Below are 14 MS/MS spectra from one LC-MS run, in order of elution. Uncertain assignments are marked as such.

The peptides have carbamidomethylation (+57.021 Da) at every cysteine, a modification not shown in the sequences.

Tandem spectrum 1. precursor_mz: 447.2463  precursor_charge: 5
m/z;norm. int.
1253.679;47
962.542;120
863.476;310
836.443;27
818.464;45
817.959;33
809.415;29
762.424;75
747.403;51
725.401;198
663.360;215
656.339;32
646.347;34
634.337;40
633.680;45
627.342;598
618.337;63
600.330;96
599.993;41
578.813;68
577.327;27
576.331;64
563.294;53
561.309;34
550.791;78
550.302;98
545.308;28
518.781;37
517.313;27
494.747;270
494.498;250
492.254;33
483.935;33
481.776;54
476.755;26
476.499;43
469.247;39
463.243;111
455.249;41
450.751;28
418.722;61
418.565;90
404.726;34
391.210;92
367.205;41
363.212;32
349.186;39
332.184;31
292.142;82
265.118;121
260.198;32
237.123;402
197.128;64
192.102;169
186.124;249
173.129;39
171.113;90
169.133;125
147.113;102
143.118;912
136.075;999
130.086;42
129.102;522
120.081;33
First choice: GLYTYGKPVPGHVTVSICRK
Confidence: confident, 99%
Monoisotopic mass: 2231.1885 Da | Precursor error: +3.0 ppm | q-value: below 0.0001
Peak identities: y1 +K 147.113, y3 +CR 463.243, y4 +I 576.331, y5 +S 663.360, y5++ 332.184, y6 +V 762.424, y7 +T 863.476, y8 +V 962.542, y8++ 481.776, y9++ +H 550.302, y9+++ 367.205, y10++ +G 578.813, y11 +P 1253.679, y11++ 627.342, y11+++ 418.565, y13++ +PV 725.401, y13+++ 483.935, y15++ +GK 817.959, y16+++ +Y 599.993, y17+++ +T 633.680, b2 +GL 171.113, y1-H2O 129.102, y1-NH3 130.086, y11-H2O++ 618.337, a2 143.118, int(PV-CO) 169.133, int(GK) 186.124, int(PV) 197.128, int(YT-CO) 237.123, int(YT) 265.118, int(PGH) 292.142, int(YGK) 349.186, int(VPGH) 391.210, int(PGHVT) 492.254, imm. Y 136.075, y15++ 13C 818.464

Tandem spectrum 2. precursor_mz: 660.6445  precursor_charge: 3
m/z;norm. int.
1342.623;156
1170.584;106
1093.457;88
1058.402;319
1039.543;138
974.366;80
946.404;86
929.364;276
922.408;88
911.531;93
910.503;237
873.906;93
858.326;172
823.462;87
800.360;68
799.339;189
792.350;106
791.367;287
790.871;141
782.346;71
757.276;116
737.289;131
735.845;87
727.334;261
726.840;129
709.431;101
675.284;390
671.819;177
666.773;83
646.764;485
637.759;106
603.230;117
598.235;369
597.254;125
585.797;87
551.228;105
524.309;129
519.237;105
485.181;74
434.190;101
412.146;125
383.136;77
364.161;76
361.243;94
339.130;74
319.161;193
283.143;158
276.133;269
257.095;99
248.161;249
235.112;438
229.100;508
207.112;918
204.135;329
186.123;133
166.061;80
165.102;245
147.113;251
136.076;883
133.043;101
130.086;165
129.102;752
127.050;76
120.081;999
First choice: AYFQQGDMESNGKYITK
Confidence: confident, 99%
Monoisotopic mass: 1978.9095 Da | Precursor error: +1.1 ppm | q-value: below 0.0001
Peak identities: y1 +K 147.113, y2 +T 248.161, y3 +I 361.243, y4 +Y 524.309, y6 +GK 709.431, y7 +N 823.462, y8 +S 910.503, y9 +E 1039.543, y10 +M 1170.584, y10++ 585.797, y12 +GD 1342.623, y12++ 671.819, y13++ +Q 735.845, b2 +AY 235.112, y1-H2O 129.102, y1-NH3 130.086, y13-H2O++ 726.840, y13-NH3++ 727.334, y14-H2O++ 790.871, y14-NH3++ 791.367, b3-H2O 364.161, a2 207.112, int(GK) 186.123, int(FQ) 276.133, imm. F 120.081, imm. Y 136.076

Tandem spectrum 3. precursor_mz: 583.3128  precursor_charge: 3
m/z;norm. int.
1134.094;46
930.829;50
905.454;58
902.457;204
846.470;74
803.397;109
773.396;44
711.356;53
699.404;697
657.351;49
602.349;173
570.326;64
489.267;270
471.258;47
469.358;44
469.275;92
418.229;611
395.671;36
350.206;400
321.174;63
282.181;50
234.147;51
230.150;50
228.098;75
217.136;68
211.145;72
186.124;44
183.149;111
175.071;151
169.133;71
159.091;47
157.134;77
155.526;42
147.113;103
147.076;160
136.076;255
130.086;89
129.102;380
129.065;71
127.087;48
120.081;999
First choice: SSASTKGPSVFPLAPSSK
Confidence: confident, 99%
Monoisotopic mass: 1746.9152 Da | Precursor error: +0.8 ppm | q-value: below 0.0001
Peak identities: y1 +K 147.113, y2 +S 234.147, y3 +S 321.174, y4 +P 418.229, y5 +A 489.267, y6 +L 602.349, y7 +P 699.404, y7++ 350.206, y8 +F 846.470, b2 +SS 175.071, b9 803.397, b10 +V 902.457, y1-H2O 129.102, y1-NH3 130.086, y5-H2O 471.258, b3-H2O 228.098, a2 147.076, int(PL-CO) 183.149, int(KG) 186.124, int(PL) 211.145, int(TK) 230.150, int(PLA) 282.181, imm. F 120.081

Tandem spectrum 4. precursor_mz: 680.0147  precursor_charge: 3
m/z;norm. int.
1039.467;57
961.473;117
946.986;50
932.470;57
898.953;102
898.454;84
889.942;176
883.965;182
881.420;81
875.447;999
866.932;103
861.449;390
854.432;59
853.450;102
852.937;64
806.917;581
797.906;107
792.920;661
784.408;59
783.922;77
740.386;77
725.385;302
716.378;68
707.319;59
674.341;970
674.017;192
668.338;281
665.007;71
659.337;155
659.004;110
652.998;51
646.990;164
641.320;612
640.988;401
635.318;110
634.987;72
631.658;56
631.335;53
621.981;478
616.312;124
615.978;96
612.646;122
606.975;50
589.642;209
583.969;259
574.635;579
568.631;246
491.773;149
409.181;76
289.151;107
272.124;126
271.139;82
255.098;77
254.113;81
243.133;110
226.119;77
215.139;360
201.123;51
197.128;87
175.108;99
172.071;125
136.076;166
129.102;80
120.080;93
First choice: ELANELRRPPLCYHNGV
Confidence: likely, 80%
Also possible: another sequence or form - unlikely, 20%
Peak identities: y2 +GV 175.108, y3 +N 289.151, y15++ 898.454, b2 +EL 243.133, b8++ 491.773, b12++ 725.385, b13++ +Y 806.917, b14++ +H 875.447, b15++ +N 932.470, y3-H2O 271.139, y3-NH3 272.124, y4-NH3 409.181, y9-NH3 1039.467, y15-NH3++ 889.942, b12-H2O++ 716.378, b13-H2O++ 797.906, b14-NH3++ 866.932, a2 215.139, precursor-H2O+++ 674.017, precursor-NH3+++ 674.341, int(NG) 172.071, imm. Y 136.076, y15++ 13C 898.953

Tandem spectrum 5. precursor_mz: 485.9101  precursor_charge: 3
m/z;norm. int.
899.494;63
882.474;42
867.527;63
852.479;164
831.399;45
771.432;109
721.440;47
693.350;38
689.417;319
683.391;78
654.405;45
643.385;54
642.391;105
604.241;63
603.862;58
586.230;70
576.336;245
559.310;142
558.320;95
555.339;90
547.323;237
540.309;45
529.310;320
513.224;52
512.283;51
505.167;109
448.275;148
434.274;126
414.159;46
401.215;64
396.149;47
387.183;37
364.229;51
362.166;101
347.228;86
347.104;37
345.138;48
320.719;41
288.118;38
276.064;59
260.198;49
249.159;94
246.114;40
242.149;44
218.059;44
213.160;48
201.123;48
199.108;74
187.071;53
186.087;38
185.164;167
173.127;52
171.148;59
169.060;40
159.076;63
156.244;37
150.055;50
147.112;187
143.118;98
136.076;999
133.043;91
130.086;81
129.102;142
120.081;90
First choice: TGEGCVYLQTSLK
Confidence: confident, 99%
Monoisotopic mass: 1454.7075 Da | Precursor error: +0.6 ppm | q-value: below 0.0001
Peak identities: y1 +K 147.112, y2 +L 260.198, y3 +S 347.228, y4 +T 448.275, y5 +Q 576.336, y6 +L 689.417, y7 +Y 852.479, b2 +TG 159.076, b3 +E 288.118, b4 +G 345.138, b5 +C 505.167, b6 +V 604.241, y1-H2O 129.102, y1-NH3 130.086, y5-H2O 558.320, y5-NH3 559.310, b6-H2O 586.230, int(GE-H2O) 169.060, int(SL-CO) 173.127, int(GE) 187.071, int(SL) 201.123, int(GC) 218.059, int(LQ) 242.149, imm. C(cam) 133.043, imm. Y 136.076

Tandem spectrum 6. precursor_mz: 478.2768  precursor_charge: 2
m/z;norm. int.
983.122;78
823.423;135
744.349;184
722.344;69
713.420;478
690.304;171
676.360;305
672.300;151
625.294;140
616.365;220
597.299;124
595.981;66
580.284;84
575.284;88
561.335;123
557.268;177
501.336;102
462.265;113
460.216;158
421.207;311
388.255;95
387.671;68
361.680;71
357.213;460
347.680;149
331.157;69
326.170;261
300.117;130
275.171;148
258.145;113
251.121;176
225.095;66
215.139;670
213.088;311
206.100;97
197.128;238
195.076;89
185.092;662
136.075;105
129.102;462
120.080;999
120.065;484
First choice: EIPDLIQK
Confidence: confident, 99%
Monoisotopic mass: 954.5386 Da | Precursor error: +0.5 ppm | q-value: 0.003
Peak identities: y2 +QK 275.171, y3 +I 388.255, y4 +L 501.336, y5 +D 616.365, y6 +P 713.420, y6++ 357.213, y1-H2O 129.102, y2-NH3 258.145, a2 215.139, int(IPD) 326.170

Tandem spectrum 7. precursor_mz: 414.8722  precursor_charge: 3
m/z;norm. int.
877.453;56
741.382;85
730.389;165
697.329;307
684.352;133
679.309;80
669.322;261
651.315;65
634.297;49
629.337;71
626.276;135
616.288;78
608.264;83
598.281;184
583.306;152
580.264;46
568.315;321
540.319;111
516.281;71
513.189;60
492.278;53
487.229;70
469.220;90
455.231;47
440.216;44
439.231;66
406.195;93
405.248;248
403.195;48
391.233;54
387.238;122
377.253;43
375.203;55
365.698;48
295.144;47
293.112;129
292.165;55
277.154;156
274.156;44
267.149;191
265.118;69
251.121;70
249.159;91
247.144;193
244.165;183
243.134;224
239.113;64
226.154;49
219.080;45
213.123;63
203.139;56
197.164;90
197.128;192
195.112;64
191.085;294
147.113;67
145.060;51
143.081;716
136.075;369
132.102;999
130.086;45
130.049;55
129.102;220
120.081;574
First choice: SMFFTHTFPK
Confidence: confident, 99%
Monoisotopic mass: 1241.5903 Da | Precursor error: +3.6 ppm | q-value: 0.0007
Peak identities: y1 +K 147.113, y2 +P 244.165, y3 +F 391.233, y4 +T 492.278, y5 +H 629.337, y6 +T 730.389, y6++ 365.698, y7 +F 877.453, y7++ 439.231, b2 +SM 219.080, y1-H2O 129.102, y1-NH3 130.086, y2-H2O 226.154, a2 191.085, imm. F 120.081

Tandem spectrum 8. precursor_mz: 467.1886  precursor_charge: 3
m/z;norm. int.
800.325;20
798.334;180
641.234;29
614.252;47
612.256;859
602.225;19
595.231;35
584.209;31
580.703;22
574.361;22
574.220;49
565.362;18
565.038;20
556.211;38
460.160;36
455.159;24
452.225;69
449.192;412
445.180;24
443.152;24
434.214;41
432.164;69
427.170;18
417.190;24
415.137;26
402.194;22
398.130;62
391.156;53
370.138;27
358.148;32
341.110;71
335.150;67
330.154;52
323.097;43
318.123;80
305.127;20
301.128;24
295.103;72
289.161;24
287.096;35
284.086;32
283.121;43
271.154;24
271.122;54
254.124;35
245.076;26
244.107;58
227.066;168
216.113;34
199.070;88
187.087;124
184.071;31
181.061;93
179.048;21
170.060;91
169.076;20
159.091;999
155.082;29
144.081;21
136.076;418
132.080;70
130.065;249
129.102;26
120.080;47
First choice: EDGGGWWYNRC
Confidence: confident, 99%
Monoisotopic mass: 1398.5411 Da | Precursor error: +2.0 ppm | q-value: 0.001
Peak identities: y1 +C 179.048, y2 +R 335.150, y3 +N 449.192, y4 +Y 612.256, y5 +W 798.334, b2 +ED 245.076, b6 602.225, y2-NH3 318.123, y3-NH3 432.164, y4-NH3 595.231, y5-NH3++ 391.156, b2-H2O 227.066, b3-H2O 284.086, b4-H2O 341.110, b5-H2O 398.130, b6-H2O 584.209, int(GW-CO) 216.113, int(GW) 244.107, int(DGGG) 287.096, int(GGW) 301.128, int(GGGW) 358.148, int(YNR) 434.214, imm. Y 136.076, imm. W 159.091

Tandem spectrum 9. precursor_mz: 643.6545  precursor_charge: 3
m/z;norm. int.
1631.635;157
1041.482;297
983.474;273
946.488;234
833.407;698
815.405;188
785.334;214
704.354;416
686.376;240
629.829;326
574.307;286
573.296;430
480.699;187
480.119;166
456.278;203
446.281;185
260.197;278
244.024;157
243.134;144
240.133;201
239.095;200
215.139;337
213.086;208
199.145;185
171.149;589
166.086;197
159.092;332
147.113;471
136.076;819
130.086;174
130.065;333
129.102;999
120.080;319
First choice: VVKEPDEGELEEEWLK
Confidence: confident, 99%
Monoisotopic mass: 1927.9415 Da | Precursor error: +0.1 ppm | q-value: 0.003
Peak identities: y1 +K 147.113, y2 +L 260.197, y3 +W 446.281, y5 +EE 704.354, y6 +E 833.407, y7 +L 946.488, b2 +VV 199.145, b4 +KE 456.278, b9 983.474, y1-H2O 129.102, y1-NH3 130.086, y6-H2O 815.405, a2 171.149, int(PD) 213.086, int(EL-CO) 215.139, int(EL) 243.134, imm. W 159.092

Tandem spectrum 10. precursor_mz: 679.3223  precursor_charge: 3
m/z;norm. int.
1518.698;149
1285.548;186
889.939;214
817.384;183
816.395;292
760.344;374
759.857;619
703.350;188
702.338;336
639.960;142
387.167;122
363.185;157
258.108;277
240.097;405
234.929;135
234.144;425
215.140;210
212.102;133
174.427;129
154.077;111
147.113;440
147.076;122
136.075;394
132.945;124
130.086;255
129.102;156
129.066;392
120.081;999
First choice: EQFLDGDGWT(-h2o)SRWIESK
Confidence: unlikely, 15%
Also possible: EQFLDGD(-h2o)GWTSRWIESK - unlikely, 10%; EQFLDGDGWTS(-h2o)RWIESK - unlikely, 10%; another sequence or form - likely, 65%
Localization is not certain.
Peak identities, assuming the first: y1 +K 147.113, y2 +S 234.144, y3 +E 363.185, y12++ 702.338, y13 +D 1518.698, y13++ 759.857, y14++ +L 816.395, b2 +EQ 258.108, y1-H2O 129.102, y1-NH3 130.086, b2-H2O 240.097, b3-H2O 387.167, imm. F 120.081

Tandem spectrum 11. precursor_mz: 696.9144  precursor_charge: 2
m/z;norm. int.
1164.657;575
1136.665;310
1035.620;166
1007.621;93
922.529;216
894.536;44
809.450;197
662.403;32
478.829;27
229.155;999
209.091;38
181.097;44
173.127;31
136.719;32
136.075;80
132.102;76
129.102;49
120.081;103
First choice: EIRPALELLEPI
Confidence: likely, 80%
Also possible: another sequence or form - unlikely, 20%
Peak identities: y1 +I 132.102, y2 +P 229.155, b7 809.450, b8 +L 922.529, b9 +L 1035.620, b10 +E 1164.657, b6-H2O 662.403, a8 894.536, a9 1007.621, a10 1136.665

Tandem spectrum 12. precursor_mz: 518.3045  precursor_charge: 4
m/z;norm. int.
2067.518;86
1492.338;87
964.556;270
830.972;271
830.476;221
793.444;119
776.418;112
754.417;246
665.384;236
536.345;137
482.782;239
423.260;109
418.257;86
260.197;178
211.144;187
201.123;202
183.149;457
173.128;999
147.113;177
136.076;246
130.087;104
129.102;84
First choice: SLPLGALRGLGELQELYLK
Confidence: probable, 90%
Monoisotopic mass: 2069.1885 Da | Precursor error: +0.2 ppm | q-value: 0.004
Peak identities: y1 +K 147.113, y2 +L 260.197, y3 +Y 423.260, y4 +L 536.345, y5 +E 665.384, y6 +Q 793.444, y15++ 830.476, b2 +SL 201.123, y1-H2O 129.102, y1-NH3 130.087, y6-NH3 776.418, a2 173.128, int(LP-CO) 183.149, int(LP) 211.144, imm. Y 136.076, y15++ 13C 830.972

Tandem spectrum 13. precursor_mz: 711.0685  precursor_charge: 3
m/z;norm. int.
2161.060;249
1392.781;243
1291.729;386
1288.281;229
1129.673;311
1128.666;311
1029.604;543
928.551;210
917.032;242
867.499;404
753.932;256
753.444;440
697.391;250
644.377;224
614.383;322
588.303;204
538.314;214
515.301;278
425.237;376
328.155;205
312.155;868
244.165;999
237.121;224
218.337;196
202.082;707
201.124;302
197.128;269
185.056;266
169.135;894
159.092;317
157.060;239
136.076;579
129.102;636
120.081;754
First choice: SNPVDILTYVTWKLSGLPK
Confidence: confident, 99%
Monoisotopic mass: 2130.1725 Da | Precursor error: +5.2 ppm | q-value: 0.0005
Peak identities: y2 +PK 244.165, y6 614.383, y8 +WK 928.551, y9 +T 1029.604, y9++ 515.301, y10 +V 1128.666, y11 +Y 1291.729, y12 +T 1392.781, y13++ +L 753.444, y15++ +DI 867.499, y16++ +V 917.032, b2 +SN 202.082, y1-H2O 129.102, b2-NH3 185.056, int(PV-CO) 169.135, int(PV) 197.128, int(VT) 201.124, int(PVD) 312.155, int(PVDI) 425.237, imm. Y 136.076, imm. W 159.092, y10 13C 1129.673

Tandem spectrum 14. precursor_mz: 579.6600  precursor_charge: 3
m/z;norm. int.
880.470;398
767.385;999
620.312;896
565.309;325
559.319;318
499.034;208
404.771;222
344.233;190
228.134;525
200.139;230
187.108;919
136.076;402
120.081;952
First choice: LNLAFIANLFNRYPA
Confidence: probable, 90%
Monoisotopic mass: 1735.9410 Da | Precursor error: +9.9 ppm | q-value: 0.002
Peak identities: y2 +PA 187.108, y5 +NRY 620.312, y6 +F 767.385, y7 +L 880.470, b2 +LN 228.134, b5 +LAF 559.319, a2 200.139, imm. F 120.081, imm. Y 136.076

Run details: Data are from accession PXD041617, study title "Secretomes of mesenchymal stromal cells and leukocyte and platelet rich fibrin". Species: Homo sapiens. Conditions of this sample: material: L-PRF conditioned medium; extract: conditioned medium, 3 kDa ultrafiltration. The digest was prepared with trypsin. The instrument in this experiment was LTQ Orbitrap Elite; ions were fragmented by HCD.